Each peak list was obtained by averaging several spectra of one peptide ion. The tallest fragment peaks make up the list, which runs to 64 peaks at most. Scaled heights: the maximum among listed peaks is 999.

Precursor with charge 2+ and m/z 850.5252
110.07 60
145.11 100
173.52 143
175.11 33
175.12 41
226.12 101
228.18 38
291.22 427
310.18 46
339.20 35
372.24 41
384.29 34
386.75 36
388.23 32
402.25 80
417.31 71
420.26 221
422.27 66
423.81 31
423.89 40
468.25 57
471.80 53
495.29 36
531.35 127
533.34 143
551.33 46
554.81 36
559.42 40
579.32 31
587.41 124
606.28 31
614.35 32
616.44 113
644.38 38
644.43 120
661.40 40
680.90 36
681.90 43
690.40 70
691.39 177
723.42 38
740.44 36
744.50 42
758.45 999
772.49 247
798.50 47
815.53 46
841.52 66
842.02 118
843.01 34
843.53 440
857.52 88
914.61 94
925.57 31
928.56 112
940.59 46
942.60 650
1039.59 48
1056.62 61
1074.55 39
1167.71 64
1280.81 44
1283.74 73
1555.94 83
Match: [+144.1021]-K[+144.1021]NLQAVPQIEK[+144.1021] (0.99)
Modified residues: an iTRAQ 4-plex tag on the N-terminus, an iTRAQ 4-plex tag on K1 and an iTRAQ 4-plex tag on K11
Explained intensity: 76%
Annotated peaks: 145.11 cleaved tag; 226.12 internal PQ; 291.22 y1; 339.20 internal PQI; 402.25 y2-H2O; 417.31 b1; 420.26 y2; 422.27 b5++; 468.25 internal PQIE; 471.80 b6++; 531.35 b2; 533.34 y3; 616.44 a3; 644.38 y4-NH3; 644.43 b3; 661.40 y4; 740.44 y5-H2O; 744.50 a4; 758.45 y5; 772.49 b4; 815.53 a5; 841.52 precursor-H2O++; 842.02 precursor-NH3++; 843.53 b5; 857.52 y6; 914.61 a6; 925.57 b6-NH3; 928.56 y7; 942.60 b6; 1039.59 y8-NH3; 1056.62 y8; 1167.71 b8; 1283.74 y10

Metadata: Organism(s): Plasmodium falciparum. MS/MS fragmentation: HCD.